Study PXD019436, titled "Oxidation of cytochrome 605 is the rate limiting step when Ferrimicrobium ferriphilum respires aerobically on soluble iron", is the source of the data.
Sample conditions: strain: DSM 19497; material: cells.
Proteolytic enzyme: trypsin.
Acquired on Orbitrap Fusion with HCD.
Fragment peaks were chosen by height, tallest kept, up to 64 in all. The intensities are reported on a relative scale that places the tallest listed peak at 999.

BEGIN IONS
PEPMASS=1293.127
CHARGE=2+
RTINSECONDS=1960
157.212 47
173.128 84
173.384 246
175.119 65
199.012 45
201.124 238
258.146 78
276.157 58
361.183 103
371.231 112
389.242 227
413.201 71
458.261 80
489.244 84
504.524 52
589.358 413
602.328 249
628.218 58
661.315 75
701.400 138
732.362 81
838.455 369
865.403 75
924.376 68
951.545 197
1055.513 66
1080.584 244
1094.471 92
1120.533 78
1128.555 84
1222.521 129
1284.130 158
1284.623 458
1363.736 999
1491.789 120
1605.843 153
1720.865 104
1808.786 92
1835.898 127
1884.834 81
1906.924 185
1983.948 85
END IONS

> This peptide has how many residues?
It contains 23 residues.

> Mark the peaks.
175.119 = y1+ +R | 361.183 = y3+ +GE | 489.244 = y4+ +Q | 602.328 = y5+ +L | 701.400 = y6+ +V | 838.455 = y7+ +H | 951.545 = y8+ +I | 1080.584 = y9+ +E | 1363.736 = y12+ +PSV | 1491.789 = y13+ +Q | 1605.843 = y14+ +N | 1720.865 = y15+ +D | 1835.898 = y16+ +D | 1906.924 = y17+ +A | 1128.555 = y20++ +FTT | 865.403 = b8+ | 1094.471 = b10+ +DN | 1222.521 = b11+ +Q | 1983.948 = b18+ | 661.315 = b6-H2O+ | 732.362 = b7-H2O+ | 1284.130 = precursor-H2O++ | 1284.623 = precursor-NH3++ | 413.201 = int(PSVE)

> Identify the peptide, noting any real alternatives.
TEVFTTADDNQPSVEIHVLQGER, probability 0.98

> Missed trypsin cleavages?
No, none.

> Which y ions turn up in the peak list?
y1, y3, y4, y5, y6, y7, y8, y9, y12, y13, y14, y15, y16, y17 and y20.

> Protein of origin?
Chaperone protein DnaK (dnaK, A0A0D8FY77), residues 395 to 417.